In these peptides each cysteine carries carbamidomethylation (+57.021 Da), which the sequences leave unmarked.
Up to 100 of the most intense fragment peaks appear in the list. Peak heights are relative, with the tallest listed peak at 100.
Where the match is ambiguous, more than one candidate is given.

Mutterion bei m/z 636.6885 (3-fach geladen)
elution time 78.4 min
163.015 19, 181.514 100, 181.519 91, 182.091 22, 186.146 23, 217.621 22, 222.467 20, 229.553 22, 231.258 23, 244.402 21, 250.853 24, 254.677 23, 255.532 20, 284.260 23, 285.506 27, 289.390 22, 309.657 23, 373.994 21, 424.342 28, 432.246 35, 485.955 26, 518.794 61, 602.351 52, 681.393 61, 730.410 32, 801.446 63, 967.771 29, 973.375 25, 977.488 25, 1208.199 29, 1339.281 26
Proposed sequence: TPLAGQLLNQAAQAVADVK
Confidence in the match: highly likely, 90%
Modified residues: none; Precursor error: -2.1 ppm; Bonds covered: 5 of 18; From protein: Actin-related protein (CHLRE_06g249300v5, A0A2K3DLW2); Protein positions: 20-38; Order not shown by the fragments: T1-L7, L8-A11, A14-V15, A16-K19
Fragment ions: y4 = 432.246; y6 = 602.351; y7 = 730.410; y8 = 801.446; b7 = 681.393

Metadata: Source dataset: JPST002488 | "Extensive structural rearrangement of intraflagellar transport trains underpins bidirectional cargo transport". organism=Chlamydomonas reinhardtii. Experimental condition: strain: CC-4422 (dhc1b-3, mt+); genotype: dhc1b-3 temperature-sensitive dynein-2 heavy chain mutant; material: cilia; treatment: 34 °C for 10 hours, in situ DSSO cross-linking; medium: Tris-acetate-phosphate (TAP); extract: DSSO cross-linked peptides, size exclusion chromatography fraction; fraction: SEC C4. Proteins were proteolysed with trypsin. For these measurements the instrument was Orbitrap Eclipse.